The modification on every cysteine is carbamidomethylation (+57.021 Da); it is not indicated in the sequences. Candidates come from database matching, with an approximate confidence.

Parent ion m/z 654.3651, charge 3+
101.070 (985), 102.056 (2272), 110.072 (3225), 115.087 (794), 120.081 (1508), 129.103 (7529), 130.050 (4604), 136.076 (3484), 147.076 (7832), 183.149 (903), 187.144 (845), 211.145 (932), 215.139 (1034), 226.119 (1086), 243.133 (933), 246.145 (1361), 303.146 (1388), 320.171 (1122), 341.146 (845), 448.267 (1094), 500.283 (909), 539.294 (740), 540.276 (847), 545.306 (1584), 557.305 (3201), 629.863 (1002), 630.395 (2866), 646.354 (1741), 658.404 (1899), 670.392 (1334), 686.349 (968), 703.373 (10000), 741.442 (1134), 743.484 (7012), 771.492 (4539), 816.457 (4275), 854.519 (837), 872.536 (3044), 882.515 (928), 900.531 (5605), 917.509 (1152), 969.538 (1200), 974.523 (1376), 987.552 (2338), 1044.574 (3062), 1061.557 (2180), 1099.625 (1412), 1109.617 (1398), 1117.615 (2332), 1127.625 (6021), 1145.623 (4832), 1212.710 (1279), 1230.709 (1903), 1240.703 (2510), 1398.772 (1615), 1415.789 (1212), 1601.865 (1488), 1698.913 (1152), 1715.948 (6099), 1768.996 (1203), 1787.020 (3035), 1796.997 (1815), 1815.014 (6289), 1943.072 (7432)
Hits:
- YRKPLLESGTLGTKGNVQ 99%
Modifications: none
Calculated monoisotopic mass: 1960.0742 Da
Mass error: -0.4 ppm
Matched intensity: 66%
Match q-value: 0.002
Precursor neutral mass: 1960.073 Da
Order taken from the database: Y1-R2, P4-L5, K14-N16
Ions assigned: 147.076 -> y(1); 246.145 -> y(2); 545.306 -> y(5); 646.354 -> y(6); 703.373 -> y(7); 816.457 -> y(8); 917.509 -> y(9); 974.523 -> y(10); 1061.557 -> y(11); 320.171 -> b(2); 448.267 -> b(3); 658.404 -> b(5); 771.492 -> b(6); 900.531 -> b(7); 987.552 -> b(8); 1044.574 -> b(9); 1145.623 -> b(10); 629.863 -> b(11)^2; 1715.948 -> b(16); 1815.014 -> b(17); 130.050 -> y(1)-NH3; 686.349 -> y(7)-NH3; 303.146 -> b(2)-NH3; 882.515 -> b(7)-H2O; 1127.625 -> b(10)-H2O; 1240.703 -> b(11)-H2O; 1398.772 -> b(13)-H2O; 1698.913 -> b(16)-NH3; 1796.997 -> b(17)-H2O; 872.536 -> a(7); 1787.020 -> a(17); 183.149 -> PL-CO internal; 187.144 -> TL-CO internal; 211.145 -> PL internal; 215.139 -> TL internal; 243.133 -> LE internal; 101.070 -> Imm-Q; 102.056 -> Imm-E; 136.076 -> Imm-Y

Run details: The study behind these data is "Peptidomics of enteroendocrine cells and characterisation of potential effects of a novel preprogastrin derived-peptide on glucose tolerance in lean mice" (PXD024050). This sample is of Mus musculus origin. The analysis was done without digesting the sample with a protease. Spectra from Q Exactive.